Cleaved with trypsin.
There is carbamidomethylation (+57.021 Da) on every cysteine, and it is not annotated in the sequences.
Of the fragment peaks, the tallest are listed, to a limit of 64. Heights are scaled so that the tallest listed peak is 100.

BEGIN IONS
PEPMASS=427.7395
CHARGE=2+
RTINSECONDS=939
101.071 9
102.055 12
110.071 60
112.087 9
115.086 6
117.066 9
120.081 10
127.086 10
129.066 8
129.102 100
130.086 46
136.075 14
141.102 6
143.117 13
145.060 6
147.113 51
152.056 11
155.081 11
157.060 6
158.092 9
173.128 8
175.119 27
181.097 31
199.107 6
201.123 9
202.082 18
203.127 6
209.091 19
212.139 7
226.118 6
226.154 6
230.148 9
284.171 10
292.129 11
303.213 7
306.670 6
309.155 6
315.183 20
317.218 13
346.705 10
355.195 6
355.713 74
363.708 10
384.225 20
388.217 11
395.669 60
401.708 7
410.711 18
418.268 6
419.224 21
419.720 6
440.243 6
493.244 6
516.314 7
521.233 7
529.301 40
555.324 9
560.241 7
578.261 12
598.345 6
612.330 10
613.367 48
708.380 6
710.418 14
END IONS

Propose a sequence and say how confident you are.
SGPPKGPSK
Estimated probability: 99%

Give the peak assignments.
y1 = 147.113 | y4 = 388.217 | y5 = 516.314 | y6 = 613.367 | y7 = 710.418 | y7++ = 355.713 | y8++ = 384.225 | b2 = 145.060 | y1-H2O = 129.102 | y1-NH3 = 130.086 | y7-H2O++ = 346.705 | a2 = 117.066 | parent-NH3++ = 419.224

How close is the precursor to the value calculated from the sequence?
Error in ppm: -1.5 (calculated m/z 427.7402).

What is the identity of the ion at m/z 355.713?
m/z 355.713 is assigned as y7++, that is, the last 7 residues (PPKGPSK), charge 2+.